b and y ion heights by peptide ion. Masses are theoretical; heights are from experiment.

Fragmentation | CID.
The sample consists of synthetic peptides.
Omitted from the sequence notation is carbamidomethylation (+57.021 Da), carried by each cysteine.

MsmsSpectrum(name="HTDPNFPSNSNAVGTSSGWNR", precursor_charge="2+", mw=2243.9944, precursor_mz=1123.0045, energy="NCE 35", peak_mz=np.array([354.141,532.263,565.237,606.257,619.295,675.313,706.327,712.305,767.356,770.345,807.374,813.861,840.890,857.377,864.396,885.888,896.390,897.911,946.438,963.464,978.927,1003.951,1010.433,1034.501,1035.949,1054.475,1097.465,1148.544,1211.508,1235.576,1282.545,1381.613,1436.651,1438.635,1533.704,1539.682,1626.714,1680.772,1891.868,1956.847]), ab=np.array([18,10,4,5,4,4,24,22,11,4,10,4,21,2,72,4,10,2,37,21,3,7,11,17,18,1,1,3,4,19,13,48,4,4,100,6,5,12,97,1]), ion=["b3","y4","b5","b11(2+)","y5","y13(2+)","y6","b6","y15(2+)","b15(2+)","y7","b16(2+)","y16(2+)","b17(2+)","y8","b18(2+)","b8","y17(2+)","y18(2+)","y9","b19(2+)","y19(2+)","b9","y10","b20(2+)","y20(2+)","b10","y11","b11","y12","b12","b13","y14","b14","y15","b15","b16","y16","y18","b19"])

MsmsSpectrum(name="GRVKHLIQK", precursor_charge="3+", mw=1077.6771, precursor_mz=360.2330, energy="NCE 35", peak_mz=np.array([138.089,147.113,157.103,194.631,214.130,221.150,251.173,275.171,289.680,313.198,319.703,346.222,388.255,402.764,441.293,466.793,501.340,511.335,578.352,638.398,691.436,804.520,865.562]), ab=np.array([1,7,1,1,5,5,9,4,7,6,100,30,23,12,53,29,29,1,3,5,1,1,1]), ion=["y2(2+)","y1","b3(2+)","y3(2+)","b2","b4(2+)","y4(2+)","y2","b5(2+)","b3","y5(2+)","b6(2+)","y3","b7(2+)","b4","b8(2+)","y4","y8(2+)","b5","y5","b6","b7","y7"])

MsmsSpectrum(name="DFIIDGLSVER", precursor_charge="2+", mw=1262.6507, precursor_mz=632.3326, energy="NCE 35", peak_mz=np.array([263.103,302.177,304.162,376.187,388.201,403.230,444.743,489.271,490.262,501.285,574.819,603.346,604.298,660.367,661.319,774.403,775.394,861.435,888.479,960.504,1001.563,1089.546]), ab=np.array([28,1,9,54,1,15,1,29,56,17,3,14,29,36,13,36,91,14,100,4,23,5]), ion=["b2","y5(2+)","y2","b3","y7(2+)","y3","y8(2+)","b4","y4","y9(2+)","y10(2+)","y5","b5","y6","b6","b7","y7","b8","y8","b9","y9","b10"])

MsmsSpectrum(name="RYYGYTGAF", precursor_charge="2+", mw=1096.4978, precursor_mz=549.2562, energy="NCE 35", peak_mz=np.array([166.086,237.123,270.632,294.145,320.172,395.193,402.687,431.198,466.717,483.235,540.257,558.256,615.277,703.320,778.341,804.367,861.389,932.426,941.404]), ab=np.array([23,7,1,6,3,26,1,16,88,4,32,1,3,34,3,19,27,100,1]), ion=["y1","y2","b4(2+)","y3","b2","y4","b6(2+)","b7(2+)","b8(2+)","b3","b4","y5","y6","b5","y7","b6","b7","b8","y8"])

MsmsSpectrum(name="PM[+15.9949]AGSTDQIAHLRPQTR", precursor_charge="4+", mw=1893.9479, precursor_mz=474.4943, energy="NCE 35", peak_mz=np.array([175.119,219.798,245.095,251.143,276.167,303.179,316.133,326.858,364.553,373.154,385.735,404.225,407.239,445.581,454.265,460.186,465.566,479.264,489.783,497.917,501.278,508.274,527.281,540.603,546.325,550.961,561.234,563.253,574.286,599.972,610.355,619.795,657.379,667.868,676.261,697.846,718.392,746.372,761.908,770.463,790.419,804.319,810.402,825.937,899.455,917.403,988.440,1125.499]), ab=np.array([2,1,9,1,1,11,5,17,10,6,22,1,16,19,76,18,42,4,100,1,5,9,19,1,55,55,6,5,2,14,39,2,1,15,22,1,5,1,3,1,7,19,1,1,1,2,1,1]), ion=["y1","y5(3+)","b2","y4(2+)","y2","y7(3+)","b3","y8(3+)","y9(3+)","b4","y6(2+)","y3","y10(3+)","y11(3+)","y7(2+)","b5","b13(3+)","y12(3+)","y8(2+)","b14(3+)","y4","y13(3+)","y14(3+)","b15(3+)","y9(2+)","y15(3+)","b6","b11(2+)","b16(3+)","y16(3+)","y10(2+)","b12(2+)","y5","y11(2+)","b7","b13(2+)","y12(2+)","b14(2+)","y13(2+)","y6","y14(2+)","b8","b15(2+)","y15(2+)","y16(2+)","b9","b10","b11"])

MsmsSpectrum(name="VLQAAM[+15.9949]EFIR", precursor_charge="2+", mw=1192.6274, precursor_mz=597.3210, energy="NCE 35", peak_mz=np.array([175.119,213.160,288.203,341.218,356.178,391.697,412.255,427.215,435.271,483.293,491.245,547.787,564.314,630.328,711.349,759.371,782.387,853.424,906.439,981.482,1019.523,1094.566]), ab=np.array([6,8,13,22,1,1,11,1,8,12,100,15,10,4,21,5,37,61,12,26,19,1]), ion=["y1","b2","y2","b3","y5(2+)","y6(2+)","b4","y7(2+)","y3","b5","y8(2+)","y9(2+)","y4","b6","y5","b7","y6","y7","b8","y8","b9","y9"])

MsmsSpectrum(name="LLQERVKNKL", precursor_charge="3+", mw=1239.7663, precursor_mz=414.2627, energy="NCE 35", peak_mz=np.array([132.102,227.175,251.671,260.197,301.205,320.692,355.234,374.240,379.256,434.274,443.777,484.277,491.296,502.335,507.806,555.343,564.348,601.403,640.378,739.446,757.504,867.541,886.547,981.584,1014.605]), ab=np.array([1,6,1,1,1,1,1,1,5,3,9,1,3,1,100,8,70,1,1,1,1,1,1,1,1]), ion=["y1","b2","y4(2+)","y2","y5(2+)","b5(2+)","b3","y3","y6(2+)","b7(2+)","y7(2+)","b4","b8(2+)","y4","y8(2+)","b9(2+)","y9(2+)","y5","b5","b6","y6","b7","y7","b8","y8"])

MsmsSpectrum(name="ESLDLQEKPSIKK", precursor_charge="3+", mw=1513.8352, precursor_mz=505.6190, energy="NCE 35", peak_mz=np.array([147.113,217.082,238.166,275.208,286.692,330.166,350.739,388.292,415.261,445.193,472.240,475.324,479.290,535.832,558.277,564.283,572.377,593.346,620.825,649.888,684.872,686.336,693.404,700.472,815.378,829.514,943.473,1040.526,1240.642]), ab=np.array([2,3,1,1,23,1,21,3,18,5,2,15,67,89,4,1,31,100,11,8,8,5,10,4,1,1,1,1,1]), ion=["y1","b2","y4(2+)","y2","y5(2+)","b3","y6(2+)","y3","y7(2+)","b4","b8(2+)","y4","y8(2+)","y9(2+)","b5","b10(2+)","y5","y10(2+)","b11(2+)","y11(2+)","b12(2+)","b6","y12(2+)","y6","b7","y7","b8","b9","b11"])

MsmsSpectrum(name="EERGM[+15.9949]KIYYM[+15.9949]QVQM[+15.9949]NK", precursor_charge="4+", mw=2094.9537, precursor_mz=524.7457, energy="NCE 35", peak_mz=np.array([147.113,204.599,208.100,236.611,259.092,261.156,268.628,287.481,310.129,374.176,382.192,408.191,415.194,445.202,455.710,472.215,493.244,512.250,520.911,536.250,537.241,542.256,561.263,563.597,593.782,613.297,619.250,635.318,650.623,656.311,667.299,675.315,731.329,739.363,747.345,763.377,780.863,812.880,841.391,844.892,860.429,910.412,918.410,919.442,1073.475]), ab=np.array([1,1,1,1,1,2,4,1,1,2,3,10,1,17,13,5,3,82,1,100,30,1,1,2,3,5,1,22,2,1,13,1,68,1,2,12,6,1,1,1,1,1,1,1,1]), ion=["y1","y3(2+)","b3(2+)","b4(2+)","b2","y2","y4(2+)","b7(3+)","b5(2+)","b6(2+)","y6(2+)","y3","b3","b10(3+)","y7(2+)","b4","y11(3+)","b8(2+)","b12(3+)","y4","y8(2+)","y12(3+)","y13(3+)","b13(3+)","b9(2+)","y14(3+)","b5","y5","b15(3+)","y15(3+)","b10(2+)","y10(2+)","b11(2+)","y11(2+)","b6","y6","b12(2+)","y12(2+)","y13(2+)","b13(2+)","b7","y7","b14(2+)","y14(2+)","y8"])

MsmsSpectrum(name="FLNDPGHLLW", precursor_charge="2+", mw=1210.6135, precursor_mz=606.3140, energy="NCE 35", peak_mz=np.array([205.097,261.160,313.176,318.181,361.703,375.203,391.185,419.216,431.265,447.727,476.238,490.230,504.269,532.780,568.324,587.282,625.346,644.304,722.398,781.363,837.425,894.447,951.468,1007.531,1064.552]), ab=np.array([26,14,1,6,1,6,1,1,2,4,6,66,22,3,1,1,2,1,61,6,11,11,37,100,1]), ion=["y1","b2","y5(2+)","y2","y6(2+)","b3","b7(2+)","y7(2+)","y3","b8(2+)","y8(2+)","b4","b9(2+)","y9(2+)","y4","b5","y5","b6","y6","b7","y7","b8","y8","b9","y9"])

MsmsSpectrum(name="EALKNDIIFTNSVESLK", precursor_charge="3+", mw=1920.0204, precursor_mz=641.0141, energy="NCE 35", peak_mz=np.array([201.087,260.197,288.174,314.171,336.172,347.229,388.711,392.714,439.235,442.266,449.256,476.271,512.769,522.790,556.309,569.311,573.314,575.340,625.853,662.372,671.336,673.851,683.367,723.385,740.388,776.415,784.420,787.907,804.436,831.423,877.463,887.965,896.496,897.504,1024.531,1044.572,1137.615,1145.620,1346.695]), ab=np.array([2,3,1,2,1,26,4,10,19,3,35,27,100,22,5,34,44,31,13,33,7,33,2,19,4,62,66,38,8,10,57,32,3,70,64,10,7,1,1]), ion=["b2","y2","y5(2+)","b3","b6(2+)","y3","y7(2+)","b7(2+)","y8(2+)","b4","b8(2+)","y4","y9(2+)","b9(2+)","b5","y10(2+)","b10(2+)","y5","y11(2+)","y6","b6","b12(2+)","y12(2+)","b13(2+)","y13(2+)","y7","b7","b14(2+)","y14(2+)","b15(2+)","y8","b16(2+)","y16(2+)","b8","y9","b9","y10","b10","b12"])

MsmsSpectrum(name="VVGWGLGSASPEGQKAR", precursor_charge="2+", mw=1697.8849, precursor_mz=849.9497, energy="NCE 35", peak_mz=np.array([246.156,256.166,374.251,442.245,472.251,499.266,502.310,515.767,544.278,559.331,600.820,612.350,629.331,669.372,688.374,722.371,727.375,750.881,756.404,785.426,800.416,827.441,872.458,914.473,943.496,1011.526,1030.528,1087.549,1140.568,1197.590,1200.633,1257.655,1325.648,1443.734,1453.743,1500.755,1524.781]), ab=np.array([1,2,5,5,1,4,3,1,6,26,4,8,24,5,4,25,1,100,3,77,18,8,57,6,32,1,28,89,8,1,16,41,1,1,3,7,7]), ion=["y2","b3","y3","b4","y9(2+)","b5","y4","y10(2+)","y11(2+)","y5","y12(2+)","b6","y13(2+)","b7","y6","y14(2+)","b15(2+)","y15(2+)","b8","y7","y16(2+)","b9","y8","b10","y9","b11","y10","y11","b12","b13","y12","y13","b14","y14","b15","y15","b16"])

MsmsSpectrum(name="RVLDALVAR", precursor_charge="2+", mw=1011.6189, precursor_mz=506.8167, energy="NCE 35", peak_mz=np.array([175.119,246.156,256.177,265.176,278.166,334.708,345.224,369.261,379.232,384.242,419.761,458.309,484.288,529.346,555.325,644.373,668.409,757.457,767.477,838.515,856.525]), ab=np.array([10,2,1,1,1,1,2,3,1,1,1,2,94,100,5,7,16,10,16,15,14]), ion=["y1","y2","b2","y5(2+)","b5(2+)","b6(2+)","y3","b3","y7(2+)","b7(2+)","b8(2+)","y4","b4","y5","b5","y6","b6","y7","b7","b8","y8"])